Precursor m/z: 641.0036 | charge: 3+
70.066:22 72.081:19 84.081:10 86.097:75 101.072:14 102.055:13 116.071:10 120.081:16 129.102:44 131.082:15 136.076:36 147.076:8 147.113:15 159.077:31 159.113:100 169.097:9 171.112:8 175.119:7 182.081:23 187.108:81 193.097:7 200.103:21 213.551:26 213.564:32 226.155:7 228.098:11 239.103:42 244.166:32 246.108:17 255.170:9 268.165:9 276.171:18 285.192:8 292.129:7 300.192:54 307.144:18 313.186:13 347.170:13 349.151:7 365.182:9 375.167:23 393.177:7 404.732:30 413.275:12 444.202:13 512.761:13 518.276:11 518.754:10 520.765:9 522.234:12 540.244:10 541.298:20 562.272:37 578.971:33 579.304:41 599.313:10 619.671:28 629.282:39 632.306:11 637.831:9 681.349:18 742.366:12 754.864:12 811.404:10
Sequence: SVILM(ox)SHLGRPDGSPNPK - very high
Chemical formula: C82H137N25O26S
Theoretical neutral mass: 1919.9887 Da
Precursor error: +0.1 ppm
Explained intensity: 48%
Cleavages seen: 9 of 17
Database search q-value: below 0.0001
Protein: Phosphoglycerate kinase (CNAG_03358, J9VQN8)
Location: 58-75
Measured neutral mass: 1919.989 Da
Peak labels:
159.113	a2
187.108	b2
86.097	imm L/I
300.192	b3
129.102	y1-H2O
579.304	y16^3+i
578.971	y16^3
244.166	y2
619.671	p-CH4SO^3
70.066	imm P
72.081	imm V
681.349	y13^2
147.113	y1
512.761	y10^2
413.275	b4
754.864	y14^2
599.313	y6
84.081	imm K-NH3
637.831	y12^2
169.097	b2-H2O
226.155	y2-H2O
Likely also present: SASFFIGQHC(cam)K (2+, m/z 641.31): b2 159.077, b3 246.108, y2 307.144, b4 393.177, y3 444.202, b5 540.244, y5 629.282, y6 742.366

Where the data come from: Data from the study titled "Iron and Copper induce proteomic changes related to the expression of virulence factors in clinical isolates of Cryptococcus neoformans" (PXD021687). The sample comes from Cryptococcus neoformans VNI. Sample details: strain: clinical isolate 2807 (VNI); material: cytoplasmic protein extract of yeast cells; medium: minimal medium. Peptides were produced with trypsin as the protease. The mass spectrometer was Q Exactive HF.